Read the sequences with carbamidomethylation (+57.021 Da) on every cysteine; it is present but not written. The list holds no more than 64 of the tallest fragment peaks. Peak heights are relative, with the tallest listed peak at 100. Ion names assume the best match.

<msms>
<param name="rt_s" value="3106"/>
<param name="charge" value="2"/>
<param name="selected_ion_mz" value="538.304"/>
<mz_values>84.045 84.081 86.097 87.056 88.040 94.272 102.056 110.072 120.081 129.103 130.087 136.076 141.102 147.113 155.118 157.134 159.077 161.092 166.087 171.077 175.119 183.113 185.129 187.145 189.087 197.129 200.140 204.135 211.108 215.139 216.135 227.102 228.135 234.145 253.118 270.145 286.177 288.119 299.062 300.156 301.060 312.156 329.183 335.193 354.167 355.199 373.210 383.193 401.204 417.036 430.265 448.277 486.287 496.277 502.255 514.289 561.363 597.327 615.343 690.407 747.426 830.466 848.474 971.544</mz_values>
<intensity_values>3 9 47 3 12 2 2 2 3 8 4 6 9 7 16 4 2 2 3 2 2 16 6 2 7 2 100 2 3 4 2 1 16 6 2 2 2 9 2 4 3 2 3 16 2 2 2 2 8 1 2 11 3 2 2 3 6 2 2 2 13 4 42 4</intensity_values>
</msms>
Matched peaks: y1 +K (147.113), y2 +S (234.145), y3 +T (335.193), y4 +L (448.277), y5 +I (561.363), y6 +E (690.407), y7 +G (747.426), y8 +T (848.474), b2 +NI (228.135), b3 +T (329.183), y1-H2O (129.103), y1-NH3 (130.087), y2-H2O (216.135), y4-H2O (430.265), y8-H2O (830.466), b2-NH3 (211.108), b3-NH3 (312.156), a1 (87.056), a2 (200.140), internal TG (159.077), internal TS-CO (161.092), internal TS-H2O (171.077), internal IT-CO (187.145), internal TS (189.087), internal IT-H2O (197.129), internal IT (215.139), internal TGE (288.119), internal GEI (300.156), internal ITGE (401.204), imm(E-H2O) (84.045), imm(K-NH3) (84.081), imm(L/I) (86.097), imm(E) (102.056)
Proposed peptide: NITGEILTSK 0.99
Mods: none
Elemental formula: C46H82N12O17
Bonds covered: 8 of 9
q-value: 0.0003
Source protein: non-reducing end alpha-L-arabinofuranosidase (PBR_2547, D8DYQ2)
Protein's organism: Segatella baroniae

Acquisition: Organism of origin: Segatella baroniae B14. The proteins had been digested by trypsin. The instrument was Q Exactive HF, and the fragmentation method was HCD.